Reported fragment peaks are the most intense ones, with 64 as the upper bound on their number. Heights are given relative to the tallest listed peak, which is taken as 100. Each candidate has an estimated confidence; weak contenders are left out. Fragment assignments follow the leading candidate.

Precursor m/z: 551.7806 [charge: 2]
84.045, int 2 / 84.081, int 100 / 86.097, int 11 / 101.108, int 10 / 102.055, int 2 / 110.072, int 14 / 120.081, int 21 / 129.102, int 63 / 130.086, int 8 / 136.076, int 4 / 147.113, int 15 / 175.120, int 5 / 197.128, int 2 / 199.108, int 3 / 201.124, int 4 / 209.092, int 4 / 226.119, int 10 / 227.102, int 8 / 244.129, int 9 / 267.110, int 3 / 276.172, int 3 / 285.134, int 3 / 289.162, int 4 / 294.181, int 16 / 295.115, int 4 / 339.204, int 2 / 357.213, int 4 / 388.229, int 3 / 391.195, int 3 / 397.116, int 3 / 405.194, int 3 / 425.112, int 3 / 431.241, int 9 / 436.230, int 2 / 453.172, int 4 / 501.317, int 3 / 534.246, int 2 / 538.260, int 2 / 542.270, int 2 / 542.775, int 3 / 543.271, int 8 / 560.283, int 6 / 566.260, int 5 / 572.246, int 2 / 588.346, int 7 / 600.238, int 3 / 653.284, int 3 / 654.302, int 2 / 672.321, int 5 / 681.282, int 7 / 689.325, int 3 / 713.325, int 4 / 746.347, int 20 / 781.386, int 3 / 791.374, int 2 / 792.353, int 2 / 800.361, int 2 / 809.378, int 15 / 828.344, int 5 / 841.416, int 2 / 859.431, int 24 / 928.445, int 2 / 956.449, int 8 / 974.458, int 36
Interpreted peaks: 147.113 y1 +K, 294.181 y2 +F, 431.241 y3 +H, 560.283 y4 +E, 689.325 y5 +E, 746.347 y6 +G, 859.431 y7 +L, 974.458 y8 +D, 244.129 b2 +KD, 357.213 b3 +L, 672.321 b6 +GEE, 809.378 b7 +H, 405.194 b7^2, 956.449 b8 +F, 129.102 y1-H2O, 130.086 y1-NH3, 276.172 y2-H2O, 542.270 y4-H2O, 841.416 y7-H2O, 226.119 b2-H2O, 227.102 b2-NH3, 339.204 b3-H2O, 199.108 b4-NH3^2, 791.374 b7-H2O, 792.353 b7-NH3, 101.108 a1, 781.386 a7, 542.775 parent-H2O^2, 267.110 internal EH, 285.134 internal HF, 453.172 internal GEEH, 84.045 imm. E-H2O, 84.081 imm. K-NH3, 86.097 imm. L/I, 102.055 imm. E, 110.072 imm. H, 120.081 imm. F
Suggested sequence: KDLGEEHFK
How sure: 99%
Runners-up: -
Elemental formula: C49H75N13O16
Monoisotopic mass: 1101.5455 Da
Mass error: +1.1 ppm
Bonds covered: 8 of 8
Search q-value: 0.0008
Protein's organism: Bos taurus
Neutral mass: 1101.547 Da

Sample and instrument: The sample originates from Mus musculus. Conditions of this sample: material: whole brain lysate immunoprecipitate; treatment: anti-Gαo IP, GTPγS; dose: 100 µM nucleotide; extract: gel plug in-gel tryptic digest. Protease for the digest: trypsin. Spectra from Q Exactive Plus.